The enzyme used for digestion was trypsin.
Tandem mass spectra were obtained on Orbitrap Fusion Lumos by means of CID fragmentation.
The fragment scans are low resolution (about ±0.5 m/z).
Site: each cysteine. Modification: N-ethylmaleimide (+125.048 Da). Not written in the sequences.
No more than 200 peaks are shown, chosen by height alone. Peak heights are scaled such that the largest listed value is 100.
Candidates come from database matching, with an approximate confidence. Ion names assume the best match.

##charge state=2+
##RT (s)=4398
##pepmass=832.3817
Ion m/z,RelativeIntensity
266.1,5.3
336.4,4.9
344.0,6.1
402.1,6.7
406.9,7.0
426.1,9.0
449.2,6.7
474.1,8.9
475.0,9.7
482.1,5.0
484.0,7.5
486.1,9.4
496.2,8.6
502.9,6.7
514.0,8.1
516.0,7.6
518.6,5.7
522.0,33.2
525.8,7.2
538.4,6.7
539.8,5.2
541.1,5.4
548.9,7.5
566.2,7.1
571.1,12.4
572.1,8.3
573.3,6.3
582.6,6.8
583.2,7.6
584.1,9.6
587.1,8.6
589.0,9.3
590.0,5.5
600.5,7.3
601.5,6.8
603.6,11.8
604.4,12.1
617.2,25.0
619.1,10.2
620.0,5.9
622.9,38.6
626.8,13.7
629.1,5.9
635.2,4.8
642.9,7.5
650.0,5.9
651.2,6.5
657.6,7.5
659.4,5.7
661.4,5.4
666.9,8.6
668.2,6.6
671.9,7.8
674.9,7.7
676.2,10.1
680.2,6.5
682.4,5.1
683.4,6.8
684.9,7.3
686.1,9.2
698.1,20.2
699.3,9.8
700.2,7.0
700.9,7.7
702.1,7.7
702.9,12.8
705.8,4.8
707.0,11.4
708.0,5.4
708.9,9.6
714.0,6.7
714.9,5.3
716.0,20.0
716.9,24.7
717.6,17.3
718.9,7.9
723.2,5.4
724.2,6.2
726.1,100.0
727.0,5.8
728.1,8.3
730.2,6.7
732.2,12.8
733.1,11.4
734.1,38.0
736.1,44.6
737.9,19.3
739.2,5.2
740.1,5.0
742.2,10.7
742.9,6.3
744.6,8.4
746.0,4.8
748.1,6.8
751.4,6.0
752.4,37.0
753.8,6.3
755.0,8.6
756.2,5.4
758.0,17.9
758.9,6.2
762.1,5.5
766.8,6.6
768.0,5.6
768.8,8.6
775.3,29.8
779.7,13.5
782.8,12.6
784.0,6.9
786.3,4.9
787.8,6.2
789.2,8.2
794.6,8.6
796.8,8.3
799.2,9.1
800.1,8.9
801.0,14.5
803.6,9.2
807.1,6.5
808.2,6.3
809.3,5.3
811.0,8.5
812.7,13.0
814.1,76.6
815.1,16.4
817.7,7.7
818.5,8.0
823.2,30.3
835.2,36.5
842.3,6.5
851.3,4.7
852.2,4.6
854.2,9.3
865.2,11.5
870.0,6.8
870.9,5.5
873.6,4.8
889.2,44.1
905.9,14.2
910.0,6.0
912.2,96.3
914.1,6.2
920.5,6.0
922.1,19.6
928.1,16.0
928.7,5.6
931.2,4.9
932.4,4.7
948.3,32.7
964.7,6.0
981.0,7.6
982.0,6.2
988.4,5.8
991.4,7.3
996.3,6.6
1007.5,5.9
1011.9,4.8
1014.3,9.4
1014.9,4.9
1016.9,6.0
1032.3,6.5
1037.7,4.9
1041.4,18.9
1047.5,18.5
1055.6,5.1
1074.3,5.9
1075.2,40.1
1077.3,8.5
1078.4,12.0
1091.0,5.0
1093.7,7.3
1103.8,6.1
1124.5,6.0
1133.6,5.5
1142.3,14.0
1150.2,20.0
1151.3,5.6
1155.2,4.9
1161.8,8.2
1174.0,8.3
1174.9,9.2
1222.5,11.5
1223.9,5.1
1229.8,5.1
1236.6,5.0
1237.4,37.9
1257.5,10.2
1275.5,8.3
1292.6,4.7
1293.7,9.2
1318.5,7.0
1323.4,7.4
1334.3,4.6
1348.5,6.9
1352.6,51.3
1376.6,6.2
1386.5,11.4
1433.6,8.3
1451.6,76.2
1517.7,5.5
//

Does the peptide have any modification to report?
None.

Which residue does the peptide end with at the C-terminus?
That is lysine (K).

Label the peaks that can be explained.
y3 406.9 | a5 486.1 | b5 514.0 | y4 522.0 | y10 2+ 619.1 | y5 622.9 | b6-H2O 724.2 | y12 2+ 726.1 | y6 736.1 | b6 742.2 | y13 2+ 782.8 | b7 799.2 | precursor-H2O 2+ 823.2 | y7 865.2 | y8 922.1 | b8 928.1 | b9 1041.4 | b10 1142.3 | y9 1150.2 | y9 iso1 1151.3 | y10 1237.4 | b11 1257.5 | y11-H2O 1334.3 | y11 1352.6 | b12 1386.5 | y12 1451.6

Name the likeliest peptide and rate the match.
{"VIVDSCGELTDEMK": "99%"}

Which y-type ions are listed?
y3, y4, y5, y6, y7, y8, y9, y10, y11, y12 and y13.